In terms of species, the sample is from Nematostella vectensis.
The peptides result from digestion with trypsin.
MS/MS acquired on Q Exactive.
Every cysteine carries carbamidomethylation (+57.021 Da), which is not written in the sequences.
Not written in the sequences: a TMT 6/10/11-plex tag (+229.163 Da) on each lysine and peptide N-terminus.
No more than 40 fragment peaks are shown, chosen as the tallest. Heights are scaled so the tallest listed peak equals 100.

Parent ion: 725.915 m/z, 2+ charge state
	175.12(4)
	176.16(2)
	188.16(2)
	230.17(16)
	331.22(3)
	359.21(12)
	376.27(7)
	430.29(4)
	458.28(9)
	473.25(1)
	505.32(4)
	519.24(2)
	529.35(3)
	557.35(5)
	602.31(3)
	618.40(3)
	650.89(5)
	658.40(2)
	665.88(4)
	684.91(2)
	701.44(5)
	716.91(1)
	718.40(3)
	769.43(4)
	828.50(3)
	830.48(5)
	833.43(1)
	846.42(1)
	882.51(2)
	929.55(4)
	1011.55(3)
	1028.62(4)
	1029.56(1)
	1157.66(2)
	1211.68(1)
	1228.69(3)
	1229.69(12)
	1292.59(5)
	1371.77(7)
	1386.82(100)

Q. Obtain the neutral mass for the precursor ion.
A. Take the m/z, subtract 1.00728, multiply what remains by 2, and you get 1449.815 Da.

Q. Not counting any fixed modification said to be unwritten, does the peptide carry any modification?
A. Yes, it bears oxidation on M5.

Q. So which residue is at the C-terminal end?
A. K = lysine.

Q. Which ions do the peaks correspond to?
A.
* 376.27 = y1
* 505.32 = y2
* 618.40 = y3
* 359.21 = b1
* 458.28 = b2
* 557.35 = b3
* 833.43 = b5
* 701.44 = y4-CH4SO
* 830.48 = y5-CH4SO
* 929.55 = y6-CH4SO
* 1028.62 = y7-CH4SO
* 769.43 = b5-CH4SO
* 882.51 = b6-CH4SO
* 1011.55 = b7-CH4SO
* 331.22 = a1
* 430.29 = a2
* 529.35 = a3
* 716.91 = p-H2O^2
* 230.17 = cleaved tag

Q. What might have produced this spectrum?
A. EVVEM(+15.99)IEK
How sure: confident, 99%